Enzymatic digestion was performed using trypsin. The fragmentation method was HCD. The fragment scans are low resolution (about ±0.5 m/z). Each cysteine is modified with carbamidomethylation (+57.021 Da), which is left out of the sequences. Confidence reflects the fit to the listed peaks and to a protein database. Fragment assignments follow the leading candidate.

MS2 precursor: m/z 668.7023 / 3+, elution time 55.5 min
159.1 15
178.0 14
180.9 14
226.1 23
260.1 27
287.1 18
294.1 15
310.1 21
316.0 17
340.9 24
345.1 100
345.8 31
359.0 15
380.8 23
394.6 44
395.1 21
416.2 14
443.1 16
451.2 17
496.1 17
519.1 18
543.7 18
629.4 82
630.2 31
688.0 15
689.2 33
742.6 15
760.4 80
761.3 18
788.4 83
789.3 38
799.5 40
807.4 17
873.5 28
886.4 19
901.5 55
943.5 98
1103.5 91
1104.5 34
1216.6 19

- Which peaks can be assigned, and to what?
  260.1 = b4++, 287.1 = y5++, 294.1 = b2, 345.1 = b6++, 394.6 = b7++, 451.2 = b8++, 519.1 = b4, 543.7 = y11-NH3++ or y11-H2O++, 629.4 = y6, 630.2 = y6 M+1, 689.2 = b6, 760.4 = a7, 788.4 = b7, 789.3 = b7 M+1, 799.5 = y8, 807.4 = y16++, 873.5 = a8, 886.4 = y9, 901.5 = b8, 943.5 = y10, 1103.5 = y11, 1104.5 = y11 M+1, 1216.6 = y12

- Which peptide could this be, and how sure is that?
  HRPQVAVICGSGLGGLINR, 99%

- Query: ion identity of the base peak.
  The signal at m/z 345.1 corresponds to b6++, namely the first 6 residues (HRPQVA), charge 2+.

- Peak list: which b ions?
  b2, b4, b6, b7 and b8.

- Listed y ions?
  y5, y6, y8, y9, y10, y11, y12 and y16.